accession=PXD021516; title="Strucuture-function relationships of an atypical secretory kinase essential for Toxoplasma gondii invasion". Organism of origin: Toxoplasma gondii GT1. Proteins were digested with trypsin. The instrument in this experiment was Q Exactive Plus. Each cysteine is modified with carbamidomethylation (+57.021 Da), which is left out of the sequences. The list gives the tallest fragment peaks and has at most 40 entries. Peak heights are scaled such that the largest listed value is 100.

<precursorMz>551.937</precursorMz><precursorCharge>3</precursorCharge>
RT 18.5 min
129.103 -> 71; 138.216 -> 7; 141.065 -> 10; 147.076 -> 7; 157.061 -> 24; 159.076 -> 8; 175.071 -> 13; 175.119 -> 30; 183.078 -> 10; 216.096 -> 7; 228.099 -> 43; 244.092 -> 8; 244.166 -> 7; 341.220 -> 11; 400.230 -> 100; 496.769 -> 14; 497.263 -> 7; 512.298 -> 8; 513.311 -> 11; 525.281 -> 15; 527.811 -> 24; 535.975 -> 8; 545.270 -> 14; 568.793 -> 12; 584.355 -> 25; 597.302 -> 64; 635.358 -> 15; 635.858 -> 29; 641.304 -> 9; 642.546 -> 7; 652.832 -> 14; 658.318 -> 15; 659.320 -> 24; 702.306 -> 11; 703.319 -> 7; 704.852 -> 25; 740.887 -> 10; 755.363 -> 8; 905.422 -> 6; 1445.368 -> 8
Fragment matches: y1 = 175.119, y3 = 400.230, y4 = 513.311, y5 = 584.355, y9 2+ = 496.769, y10 2+ = 525.281, y11 2+ = 568.793, y12 2+ = 597.302, y14 2+ = 704.852, b2 = 175.071, y13-NH3 2+ = 652.832, b2-H2O = 157.061, b3-H2O = 228.099, a2 = 147.076, int(SA-H2O) = 141.065, int(SA) = 159.076, int(SQ) = 216.096
First choice: SSASQGSGPSSHAIPQR
Posterior probability: 99%
Molecular formula: C66H108N24O26
Calculated mass: 1652.7867 Da
Bonds covered: 10 of 16
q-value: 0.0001
Neutral mass: 1652.789 Da
Residues whose order the peaks leave open: S4-Q5, P9-H12, P15-Q16